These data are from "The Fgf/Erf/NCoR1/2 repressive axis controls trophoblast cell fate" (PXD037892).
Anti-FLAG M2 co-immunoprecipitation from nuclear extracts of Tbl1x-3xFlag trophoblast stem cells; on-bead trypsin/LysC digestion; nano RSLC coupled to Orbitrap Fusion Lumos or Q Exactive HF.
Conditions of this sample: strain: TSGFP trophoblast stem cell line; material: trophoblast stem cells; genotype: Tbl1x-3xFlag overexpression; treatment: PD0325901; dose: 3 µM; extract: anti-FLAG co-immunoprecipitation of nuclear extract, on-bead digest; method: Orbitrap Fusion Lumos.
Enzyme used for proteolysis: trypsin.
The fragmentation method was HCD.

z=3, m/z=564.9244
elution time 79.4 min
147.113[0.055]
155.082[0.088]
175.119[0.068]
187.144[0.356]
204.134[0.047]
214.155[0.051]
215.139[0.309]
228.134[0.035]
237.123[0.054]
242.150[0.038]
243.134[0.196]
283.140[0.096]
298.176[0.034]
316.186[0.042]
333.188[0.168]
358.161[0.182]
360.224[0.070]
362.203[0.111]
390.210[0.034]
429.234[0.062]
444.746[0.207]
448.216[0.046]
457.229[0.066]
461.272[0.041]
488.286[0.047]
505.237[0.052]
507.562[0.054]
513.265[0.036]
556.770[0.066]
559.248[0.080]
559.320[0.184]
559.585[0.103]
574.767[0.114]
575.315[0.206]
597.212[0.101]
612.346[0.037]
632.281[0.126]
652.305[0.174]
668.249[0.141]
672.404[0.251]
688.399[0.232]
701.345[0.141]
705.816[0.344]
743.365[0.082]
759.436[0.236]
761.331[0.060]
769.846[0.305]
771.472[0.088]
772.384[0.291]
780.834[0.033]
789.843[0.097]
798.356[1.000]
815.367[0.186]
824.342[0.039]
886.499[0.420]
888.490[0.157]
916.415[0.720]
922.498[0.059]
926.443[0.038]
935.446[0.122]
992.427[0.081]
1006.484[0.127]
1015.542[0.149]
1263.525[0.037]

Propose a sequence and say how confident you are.
PGQFDRPAGVAC[Methylthio]DASR
Probability correct: 0.99

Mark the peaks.
798.356 y15²⁺, 705.816 y13²⁺, 769.846 y14²⁺, 333.188 y3, 668.249 y6, 632.281 y12²⁺, 574.767 y11²⁺, 559.585 prec-NH3³⁺+i, 597.212 y5, 789.843 y15-NH3²⁺, 283.140 b3, 155.082 b2, 992.427 y10, 559.248 prec-NH3³⁺, 175.119 y1, 761.331 y14-NH3²⁺, 448.216 y4, 824.342 y8, 926.443 b9, 513.265 b10²⁺, 228.134 internal AGV

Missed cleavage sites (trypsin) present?
Missed cleavages: none.

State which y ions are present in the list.
y1, y3, y4, y5, y6, y8, y10, y11, y12, y13, y14 and y15.

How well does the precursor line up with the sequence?
Since the calculated m/z is 564.9242, the error works out to +0.3 ppm.